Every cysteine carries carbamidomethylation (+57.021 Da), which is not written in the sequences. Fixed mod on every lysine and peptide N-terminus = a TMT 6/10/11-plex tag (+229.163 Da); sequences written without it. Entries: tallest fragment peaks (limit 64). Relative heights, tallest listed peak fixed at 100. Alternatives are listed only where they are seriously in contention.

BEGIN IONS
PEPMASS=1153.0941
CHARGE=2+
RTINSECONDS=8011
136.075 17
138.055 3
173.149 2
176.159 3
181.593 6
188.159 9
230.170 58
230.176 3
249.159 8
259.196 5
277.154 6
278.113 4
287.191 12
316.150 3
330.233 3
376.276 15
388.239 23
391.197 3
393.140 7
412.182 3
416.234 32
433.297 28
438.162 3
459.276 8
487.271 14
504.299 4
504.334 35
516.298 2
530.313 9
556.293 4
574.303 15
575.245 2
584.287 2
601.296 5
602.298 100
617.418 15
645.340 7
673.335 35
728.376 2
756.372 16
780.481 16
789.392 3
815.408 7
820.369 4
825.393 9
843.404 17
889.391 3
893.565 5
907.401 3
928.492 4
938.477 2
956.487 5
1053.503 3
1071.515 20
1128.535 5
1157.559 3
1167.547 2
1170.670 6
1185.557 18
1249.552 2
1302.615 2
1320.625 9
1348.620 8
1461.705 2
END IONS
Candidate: GEADAM(ox)SLDGGYIYIAGK
Reliability: toss-up, 60%
Close rivals: GEADAM(ox)SLDGGYLYIAGK (toss-up, 40%)
Mass alone cannot separate the I and L versions.
Precursor neutral mass: 2304.174 Da
Peak assignments, taking the likeliest candidate: immonium Y at 136.075, intact tag at 230.170, int(YI-CO) at 249.159, a1 at 259.196, int(YI) at 277.154, int(GGY) at 278.113, b1 at 287.191, int(SLD) at 316.150, y1 at 376.276, a2 at 388.239, int(GGYI) at 391.197, int(DGGY) at 393.140, b2 at 416.234, y2 at 433.297, a3 at 459.276, b3 at 487.271, y3 at 504.334, a4 at 574.303, b4-H2O at 584.287, b4 at 602.298, y4 at 617.418, a5 at 645.340, b5 at 673.335, b6-CH4SO at 756.372, y5 at 780.481, b6 at 820.369, b7-CH4SO at 843.404, b7-H2O at 889.391, y6 at 893.565, b7 at 907.401, b8-CH4SO at 956.487, b9-CH4SO at 1071.515, b10-CH4SO at 1128.535, y9 at 1170.670, b11-CH4SO at 1185.557, b11 at 1249.552, b12-CH4SO at 1348.620, b13-CH4SO at 1461.705

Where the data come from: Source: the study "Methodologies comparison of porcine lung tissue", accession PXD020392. In terms of species, the sample is from Sus scrofa domesticus. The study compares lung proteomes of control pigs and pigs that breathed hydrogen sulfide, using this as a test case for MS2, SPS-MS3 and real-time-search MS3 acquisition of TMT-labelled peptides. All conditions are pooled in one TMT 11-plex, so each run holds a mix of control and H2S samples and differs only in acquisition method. Conditions of this sample: material: lung tissue; tmt mix: control and hydrogen sulfide inhalation lung samples; fraction: fraction 4. Enzyme used for proteolysis: trypsin. Which instrument and fragmentation? Orbitrap Fusion Lumos and HCD.